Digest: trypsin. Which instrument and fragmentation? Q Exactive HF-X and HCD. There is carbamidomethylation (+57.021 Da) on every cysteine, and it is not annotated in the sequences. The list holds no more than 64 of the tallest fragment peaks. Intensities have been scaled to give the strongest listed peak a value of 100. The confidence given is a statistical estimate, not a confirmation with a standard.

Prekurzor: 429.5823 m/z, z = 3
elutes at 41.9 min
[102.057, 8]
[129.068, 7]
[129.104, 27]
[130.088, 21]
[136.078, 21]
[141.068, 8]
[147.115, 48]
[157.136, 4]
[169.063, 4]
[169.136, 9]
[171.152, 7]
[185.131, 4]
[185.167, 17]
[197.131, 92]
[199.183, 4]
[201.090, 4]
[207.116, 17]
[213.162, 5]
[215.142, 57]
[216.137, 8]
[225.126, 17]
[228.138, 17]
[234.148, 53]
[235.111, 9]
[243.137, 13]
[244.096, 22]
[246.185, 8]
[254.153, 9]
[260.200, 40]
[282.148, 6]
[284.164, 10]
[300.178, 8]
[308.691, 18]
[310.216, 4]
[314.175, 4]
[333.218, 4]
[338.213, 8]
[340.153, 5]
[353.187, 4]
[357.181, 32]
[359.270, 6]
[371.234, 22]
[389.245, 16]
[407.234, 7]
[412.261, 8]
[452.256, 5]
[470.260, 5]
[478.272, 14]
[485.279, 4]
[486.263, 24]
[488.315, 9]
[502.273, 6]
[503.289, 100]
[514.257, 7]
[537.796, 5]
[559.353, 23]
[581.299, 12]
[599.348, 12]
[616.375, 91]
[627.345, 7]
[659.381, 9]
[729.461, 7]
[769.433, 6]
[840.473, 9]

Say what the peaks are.
147.115 → y1
234.148 → y2
478.272 → y4
769.433 → y6
840.473 → y7
502.273 → y8^2
537.796 → y9^2
213.162 → b2
129.104 → y1-H2O
130.088 → y1-NH3
216.137 → y2-H2O
185.167 → a2
136.078 → Y immonium

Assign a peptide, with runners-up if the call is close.
1) VLAYAYKPFSK | 99%

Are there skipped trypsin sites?
The peptide contains none.

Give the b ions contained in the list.
b2.

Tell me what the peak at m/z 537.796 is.
The peak at m/z 537.796 comes from y9^2, that is, the last 9 residues (AYAYKPFSK), charge 2+.

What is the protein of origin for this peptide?
Cation-translocating P-type ATPase (MX635_01155, A0A2R8A326, Carnobacterium divergens), residues 491 to 501; it is shared, with other genes numbering 1.